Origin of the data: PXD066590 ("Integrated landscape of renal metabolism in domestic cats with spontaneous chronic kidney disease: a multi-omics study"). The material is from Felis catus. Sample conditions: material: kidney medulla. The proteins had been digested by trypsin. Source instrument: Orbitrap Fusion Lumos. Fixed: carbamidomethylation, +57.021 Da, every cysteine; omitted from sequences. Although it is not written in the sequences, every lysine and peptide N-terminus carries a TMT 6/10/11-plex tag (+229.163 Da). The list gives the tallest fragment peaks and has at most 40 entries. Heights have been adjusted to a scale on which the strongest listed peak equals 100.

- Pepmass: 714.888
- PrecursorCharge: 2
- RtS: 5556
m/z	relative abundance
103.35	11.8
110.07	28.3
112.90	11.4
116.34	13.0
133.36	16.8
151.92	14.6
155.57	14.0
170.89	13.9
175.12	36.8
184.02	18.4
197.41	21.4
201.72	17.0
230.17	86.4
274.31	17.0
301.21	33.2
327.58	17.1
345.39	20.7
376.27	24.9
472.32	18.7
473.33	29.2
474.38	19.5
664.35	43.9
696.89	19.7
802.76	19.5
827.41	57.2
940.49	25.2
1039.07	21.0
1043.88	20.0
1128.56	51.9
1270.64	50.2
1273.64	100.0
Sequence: AYAEYLGGSLR - very high
Modifications: only the fixed ones
Chemical formula: C62[13C]4H102N15[15N]O19
Calculated monoisotopic mass: 1427.7612 Da
Share of listed intensity explained: 37%
Backbone bonds with an ion: 5 of 10
Source protein: Protein-serine/threonine kinase (BCKDK, A0ABI7XQ68)
Residues: 375-385
Precursor neutral mass: 1427.761 Da
Peaks accounted for:
175.12: y1
1128.56: y10
301.21: b1
664.35: b4
827.41: b5
940.49: b6
230.17: tag ion